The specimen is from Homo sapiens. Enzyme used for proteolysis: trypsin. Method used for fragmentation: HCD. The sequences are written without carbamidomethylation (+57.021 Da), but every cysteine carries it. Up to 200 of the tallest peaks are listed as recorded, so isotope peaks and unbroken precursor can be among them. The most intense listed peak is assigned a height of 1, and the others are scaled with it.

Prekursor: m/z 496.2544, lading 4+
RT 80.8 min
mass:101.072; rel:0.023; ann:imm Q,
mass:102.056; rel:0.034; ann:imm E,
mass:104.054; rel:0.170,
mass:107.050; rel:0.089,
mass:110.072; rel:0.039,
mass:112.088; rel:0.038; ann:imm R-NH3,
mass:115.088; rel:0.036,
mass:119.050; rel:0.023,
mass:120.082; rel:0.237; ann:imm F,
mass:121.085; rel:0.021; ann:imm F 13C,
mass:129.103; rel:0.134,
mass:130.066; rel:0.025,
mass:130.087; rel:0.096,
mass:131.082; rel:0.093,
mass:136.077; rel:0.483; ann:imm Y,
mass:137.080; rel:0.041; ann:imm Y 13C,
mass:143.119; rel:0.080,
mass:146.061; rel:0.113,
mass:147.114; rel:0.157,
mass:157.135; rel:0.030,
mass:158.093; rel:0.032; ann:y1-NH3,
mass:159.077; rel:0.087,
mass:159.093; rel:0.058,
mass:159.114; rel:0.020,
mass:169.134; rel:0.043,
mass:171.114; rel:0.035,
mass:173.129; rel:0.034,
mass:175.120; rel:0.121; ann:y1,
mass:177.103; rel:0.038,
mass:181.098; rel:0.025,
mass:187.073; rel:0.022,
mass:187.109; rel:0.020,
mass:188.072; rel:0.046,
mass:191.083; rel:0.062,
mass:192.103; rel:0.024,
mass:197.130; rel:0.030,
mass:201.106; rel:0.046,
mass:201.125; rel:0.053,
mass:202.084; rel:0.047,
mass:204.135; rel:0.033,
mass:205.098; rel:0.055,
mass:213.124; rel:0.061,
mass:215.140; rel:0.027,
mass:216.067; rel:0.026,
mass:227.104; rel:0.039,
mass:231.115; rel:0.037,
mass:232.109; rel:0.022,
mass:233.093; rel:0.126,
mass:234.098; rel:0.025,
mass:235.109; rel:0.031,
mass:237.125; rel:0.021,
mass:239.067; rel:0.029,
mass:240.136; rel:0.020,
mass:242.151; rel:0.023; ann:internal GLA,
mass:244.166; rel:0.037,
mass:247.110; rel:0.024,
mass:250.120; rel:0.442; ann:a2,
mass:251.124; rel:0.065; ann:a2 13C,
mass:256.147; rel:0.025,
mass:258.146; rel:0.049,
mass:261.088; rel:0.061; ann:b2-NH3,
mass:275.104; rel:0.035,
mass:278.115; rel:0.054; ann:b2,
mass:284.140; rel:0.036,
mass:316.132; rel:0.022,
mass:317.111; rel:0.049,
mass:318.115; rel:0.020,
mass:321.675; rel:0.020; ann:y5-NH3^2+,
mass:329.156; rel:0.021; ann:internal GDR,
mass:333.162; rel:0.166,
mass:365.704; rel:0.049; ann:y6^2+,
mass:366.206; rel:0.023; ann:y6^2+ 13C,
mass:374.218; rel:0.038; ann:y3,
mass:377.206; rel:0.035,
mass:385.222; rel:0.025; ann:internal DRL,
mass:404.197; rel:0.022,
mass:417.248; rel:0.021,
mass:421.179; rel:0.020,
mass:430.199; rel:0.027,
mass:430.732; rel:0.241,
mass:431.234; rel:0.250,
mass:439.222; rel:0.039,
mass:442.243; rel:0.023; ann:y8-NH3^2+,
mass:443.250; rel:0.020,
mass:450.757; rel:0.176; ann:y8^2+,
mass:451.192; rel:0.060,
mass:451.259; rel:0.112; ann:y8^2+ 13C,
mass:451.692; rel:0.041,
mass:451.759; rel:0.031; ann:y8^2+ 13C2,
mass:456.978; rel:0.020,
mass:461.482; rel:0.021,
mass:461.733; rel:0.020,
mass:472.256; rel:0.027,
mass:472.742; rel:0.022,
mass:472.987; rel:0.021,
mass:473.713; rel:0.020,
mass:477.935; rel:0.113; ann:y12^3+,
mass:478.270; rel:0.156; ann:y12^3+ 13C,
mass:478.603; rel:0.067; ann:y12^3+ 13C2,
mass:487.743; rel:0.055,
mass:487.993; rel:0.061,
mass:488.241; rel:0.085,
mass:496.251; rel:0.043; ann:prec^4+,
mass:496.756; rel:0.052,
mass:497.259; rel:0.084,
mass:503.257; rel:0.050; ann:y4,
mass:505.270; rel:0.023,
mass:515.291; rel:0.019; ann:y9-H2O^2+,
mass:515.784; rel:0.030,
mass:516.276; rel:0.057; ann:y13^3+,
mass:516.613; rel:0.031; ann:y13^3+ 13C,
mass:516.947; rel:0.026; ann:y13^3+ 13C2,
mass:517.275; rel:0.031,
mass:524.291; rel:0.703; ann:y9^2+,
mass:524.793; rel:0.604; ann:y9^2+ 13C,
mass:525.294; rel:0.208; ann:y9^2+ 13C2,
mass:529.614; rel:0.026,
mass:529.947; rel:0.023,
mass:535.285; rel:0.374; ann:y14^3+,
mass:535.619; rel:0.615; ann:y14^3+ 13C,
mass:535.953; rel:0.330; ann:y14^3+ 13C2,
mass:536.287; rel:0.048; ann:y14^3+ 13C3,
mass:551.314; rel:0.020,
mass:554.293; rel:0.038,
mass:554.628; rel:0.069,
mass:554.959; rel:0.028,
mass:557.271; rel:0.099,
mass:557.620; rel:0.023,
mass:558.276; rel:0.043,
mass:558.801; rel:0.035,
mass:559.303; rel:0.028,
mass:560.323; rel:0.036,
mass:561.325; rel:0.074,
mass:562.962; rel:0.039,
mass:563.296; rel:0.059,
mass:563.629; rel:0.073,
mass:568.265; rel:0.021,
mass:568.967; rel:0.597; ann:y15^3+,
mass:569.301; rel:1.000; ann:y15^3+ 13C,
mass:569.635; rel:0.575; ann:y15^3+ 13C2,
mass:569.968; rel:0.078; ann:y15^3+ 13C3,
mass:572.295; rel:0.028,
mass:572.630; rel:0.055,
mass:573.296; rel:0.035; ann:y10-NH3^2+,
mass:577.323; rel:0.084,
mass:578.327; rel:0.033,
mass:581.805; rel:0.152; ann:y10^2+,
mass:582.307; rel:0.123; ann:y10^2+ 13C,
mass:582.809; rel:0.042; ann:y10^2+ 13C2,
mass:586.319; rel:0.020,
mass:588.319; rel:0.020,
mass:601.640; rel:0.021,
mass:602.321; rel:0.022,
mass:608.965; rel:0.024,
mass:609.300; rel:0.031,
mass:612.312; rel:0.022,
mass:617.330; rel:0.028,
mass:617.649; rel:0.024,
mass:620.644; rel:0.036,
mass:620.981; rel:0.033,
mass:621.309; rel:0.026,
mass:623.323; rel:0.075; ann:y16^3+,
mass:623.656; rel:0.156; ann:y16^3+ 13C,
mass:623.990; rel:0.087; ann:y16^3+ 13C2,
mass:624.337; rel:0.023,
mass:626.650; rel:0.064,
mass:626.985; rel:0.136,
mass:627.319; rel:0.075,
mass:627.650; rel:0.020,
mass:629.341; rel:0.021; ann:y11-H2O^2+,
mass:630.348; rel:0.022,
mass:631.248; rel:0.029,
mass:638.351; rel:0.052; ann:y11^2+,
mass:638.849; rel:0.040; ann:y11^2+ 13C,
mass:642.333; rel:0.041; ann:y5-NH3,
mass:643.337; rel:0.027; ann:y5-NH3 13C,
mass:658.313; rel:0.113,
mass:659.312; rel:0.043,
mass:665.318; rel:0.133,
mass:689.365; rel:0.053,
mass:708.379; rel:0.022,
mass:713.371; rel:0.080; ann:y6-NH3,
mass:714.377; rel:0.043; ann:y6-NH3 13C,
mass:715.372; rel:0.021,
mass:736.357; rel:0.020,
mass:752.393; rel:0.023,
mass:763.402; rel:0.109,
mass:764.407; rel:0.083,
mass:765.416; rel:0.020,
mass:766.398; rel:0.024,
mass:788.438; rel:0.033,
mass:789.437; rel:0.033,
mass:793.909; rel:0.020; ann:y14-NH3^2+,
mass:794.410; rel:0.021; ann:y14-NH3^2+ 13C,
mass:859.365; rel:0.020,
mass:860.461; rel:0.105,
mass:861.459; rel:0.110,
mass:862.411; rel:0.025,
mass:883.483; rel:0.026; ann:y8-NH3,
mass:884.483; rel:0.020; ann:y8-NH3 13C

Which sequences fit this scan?
NYTGDRLN[+0.9840]FGLAREQAR (near certain, 99%)
Apparently also in the isolation window: SNDIGGLWK, charge 2, m/z 495.26; its peaks: 147.114 y1, 202.084 b2, 317.111 b3, 430.199 b4, 560.323 y5, 788.438 y7